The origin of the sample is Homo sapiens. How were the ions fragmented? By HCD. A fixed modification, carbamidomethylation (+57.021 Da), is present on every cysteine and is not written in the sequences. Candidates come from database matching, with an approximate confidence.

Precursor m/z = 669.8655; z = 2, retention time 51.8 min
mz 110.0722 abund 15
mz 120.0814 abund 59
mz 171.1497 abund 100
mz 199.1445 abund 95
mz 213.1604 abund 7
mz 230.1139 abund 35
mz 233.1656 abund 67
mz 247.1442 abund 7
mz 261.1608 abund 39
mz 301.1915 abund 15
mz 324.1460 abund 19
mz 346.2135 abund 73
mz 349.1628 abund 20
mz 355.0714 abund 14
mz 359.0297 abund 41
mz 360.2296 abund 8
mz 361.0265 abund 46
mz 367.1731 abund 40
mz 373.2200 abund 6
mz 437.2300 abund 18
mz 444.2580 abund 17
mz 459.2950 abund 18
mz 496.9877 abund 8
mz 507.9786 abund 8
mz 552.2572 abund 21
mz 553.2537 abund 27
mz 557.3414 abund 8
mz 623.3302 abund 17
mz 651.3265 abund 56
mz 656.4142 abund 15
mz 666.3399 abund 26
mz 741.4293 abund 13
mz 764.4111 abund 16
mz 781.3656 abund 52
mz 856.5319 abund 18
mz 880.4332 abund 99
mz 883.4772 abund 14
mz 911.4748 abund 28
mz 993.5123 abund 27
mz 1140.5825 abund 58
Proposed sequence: VVFIVDLWHPN (confidence 0.99)
Modifications: none | Elemental formula: C66H95N15O15 | Calculated mass: 1337.7132 Da | Error: +2.4 ppm | Source protein: Aspartate beta-hydroxylase domain-containing protein 1 (ASPHD1, Q5U4P2) | Location: 363-373 | Residues whose order the peaks leave open: P10-N11
Fragment assignments:
m/z 230.1139: y2
m/z 367.1731: y3
m/z 553.2537: y4
m/z 666.3399: y5
m/z 781.3656: y6
m/z 880.4332: y7
m/z 993.5123: y8
m/z 1140.5825: y9
m/z 199.1445: b2
m/z 346.2135: b3
m/z 459.2950: b4
m/z 349.1628: y3-H2O
m/z 171.1497: a2
m/z 213.1604: IV internal
m/z 233.1656: FI-CO internal
m/z 247.1442: VF internal
m/z 261.1608: FI internal
m/z 324.1460: WH internal
m/z 360.2296: VFI internal
m/z 437.2300: LWH internal
m/z 552.2572: DLWH internal
m/z 110.0722: imm H
m/z 120.0814: imm F